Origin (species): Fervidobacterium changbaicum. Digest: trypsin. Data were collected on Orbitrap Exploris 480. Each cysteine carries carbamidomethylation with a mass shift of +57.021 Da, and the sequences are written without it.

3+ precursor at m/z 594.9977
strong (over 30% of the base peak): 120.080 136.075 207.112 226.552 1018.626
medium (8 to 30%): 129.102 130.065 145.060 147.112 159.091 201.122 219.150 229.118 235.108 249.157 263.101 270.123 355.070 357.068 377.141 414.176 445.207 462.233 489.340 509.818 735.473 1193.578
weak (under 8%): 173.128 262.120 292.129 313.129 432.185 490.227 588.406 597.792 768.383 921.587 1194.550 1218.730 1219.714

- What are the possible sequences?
  AYGSWTVPSVFVTLKK, 0.99

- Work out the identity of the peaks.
  147.112 -> y1, 489.340 -> y4, 588.406 -> y5, 735.473 -> y6, 1018.626 -> y9, 509.818 -> y9 2+, 1218.730 -> y11, 235.108 -> b2, 292.129 -> b3, 129.102 -> y1-H2O, 207.112 -> a2, 145.060 -> int GS, 173.128 -> int TV-CO, 201.122 -> int TV, 432.185 -> int GSWT, 120.080 -> imm. F, 136.075 -> imm. Y, 159.091 -> imm. W

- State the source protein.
  Peptidase S8 (CBS1_04240, A0ABX5QRB4), residues 478 to 493.

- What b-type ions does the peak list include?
  b2 and b3.

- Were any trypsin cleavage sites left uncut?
  n = 1; after K15.